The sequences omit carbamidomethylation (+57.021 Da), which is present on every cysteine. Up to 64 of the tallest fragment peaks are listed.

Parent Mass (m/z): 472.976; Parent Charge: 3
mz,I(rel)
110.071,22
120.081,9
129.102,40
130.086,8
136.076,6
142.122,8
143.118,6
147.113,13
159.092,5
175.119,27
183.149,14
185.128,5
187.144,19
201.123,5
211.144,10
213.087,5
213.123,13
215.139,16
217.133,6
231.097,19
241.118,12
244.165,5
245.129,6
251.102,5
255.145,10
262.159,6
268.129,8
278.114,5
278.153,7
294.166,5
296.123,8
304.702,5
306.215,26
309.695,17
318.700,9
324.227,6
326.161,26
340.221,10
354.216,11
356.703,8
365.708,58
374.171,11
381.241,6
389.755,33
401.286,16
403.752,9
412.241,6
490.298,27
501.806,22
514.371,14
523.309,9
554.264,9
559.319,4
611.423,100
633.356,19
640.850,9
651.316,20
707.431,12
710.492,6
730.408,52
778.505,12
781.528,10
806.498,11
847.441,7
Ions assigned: 175.119 y_1+ +R, 401.286 y_3+ +IL, 514.371 y_4+ +I, 611.423 y_5+ +P, 306.215 y_5++, 710.492 y_6+ +V, 781.528 y_7+ +A, 294.166 b_2+ +RH, 523.309 b_4+ +TK, 262.159 b_4++, 318.700 b_5++ +L, 707.431 b_6+ +A, 354.216 b_6++, 806.498 b_7+ +V, 403.752 b_7++, 309.695 b_5-H2O++, 778.505 a_7+, 324.227 int PII, 110.071 imm(H)
First choice: RHTKLAVPIILR (0.99)
Modified residues: none
Chemical formula: C65H117N21O14
Bonds covered: 8 of 11
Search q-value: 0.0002
Order taken from the database: R1-H2, T3-K4

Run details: Enzyme used for proteolysis: trypsin. Tandem mass spectra were obtained on Q Exactive HF-X.